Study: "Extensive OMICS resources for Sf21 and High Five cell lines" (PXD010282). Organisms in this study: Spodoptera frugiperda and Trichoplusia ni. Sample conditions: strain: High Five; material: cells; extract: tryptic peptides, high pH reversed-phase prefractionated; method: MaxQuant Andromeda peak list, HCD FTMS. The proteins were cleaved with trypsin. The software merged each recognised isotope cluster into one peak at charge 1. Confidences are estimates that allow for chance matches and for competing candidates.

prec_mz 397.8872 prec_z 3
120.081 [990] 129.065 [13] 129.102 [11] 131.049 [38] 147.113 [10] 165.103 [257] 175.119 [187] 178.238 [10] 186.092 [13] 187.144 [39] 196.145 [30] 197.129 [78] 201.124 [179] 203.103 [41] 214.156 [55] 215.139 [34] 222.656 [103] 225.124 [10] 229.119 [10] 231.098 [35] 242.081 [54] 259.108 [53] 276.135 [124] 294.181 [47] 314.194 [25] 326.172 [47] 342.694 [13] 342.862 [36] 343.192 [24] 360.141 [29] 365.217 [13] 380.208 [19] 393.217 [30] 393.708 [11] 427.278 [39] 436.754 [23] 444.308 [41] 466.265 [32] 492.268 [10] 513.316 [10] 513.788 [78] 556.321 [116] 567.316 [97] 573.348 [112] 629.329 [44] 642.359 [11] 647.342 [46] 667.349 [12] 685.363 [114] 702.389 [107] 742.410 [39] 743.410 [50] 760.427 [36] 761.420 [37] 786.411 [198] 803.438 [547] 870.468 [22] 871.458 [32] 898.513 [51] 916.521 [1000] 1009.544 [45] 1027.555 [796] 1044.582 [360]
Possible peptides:
  FQITEEIRR [0.99]
Elemental formula: C52H86N16O16
Precursor mass error: -0.8 ppm
Cleavages seen: 7 of 8
Species: Trichoplusia ni
Fragment matches:
- 916.52: y(7)
- 120.08: Imm-F
- 1027.56: y(8)-NH3
- 803.44: y(6)
- 1044.58: y(8)
- 786.41: y(6)-NH3
- 175.12: y(1)
- 276.14: b(2)
- 556.32: y(4)-NH3
- 685.36: y(5)-NH3
- 573.35: y(4)
- 702.39: y(5)
- 222.66: y(3) 2+
- 513.79: y(8)-H2O 2+
- 197.13: int. IT-H2O
- 259.11: b(2)-NH3
- 898.51: y(7)-H2O
- 444.31: y(3)
- 203.10: int. TE-CO
- 187.14: int. IT-CO
- 427.28: y(3)-NH3
- 231.10: int. TE
- 215.14: int. IT
- 393.22: y(6)-H2O 2+
- 360.14: int. TEE
- 314.19: y(2)-NH3
- 342.69: y(5)-H2O 2+
- 393.71: y(6)-NH3 2+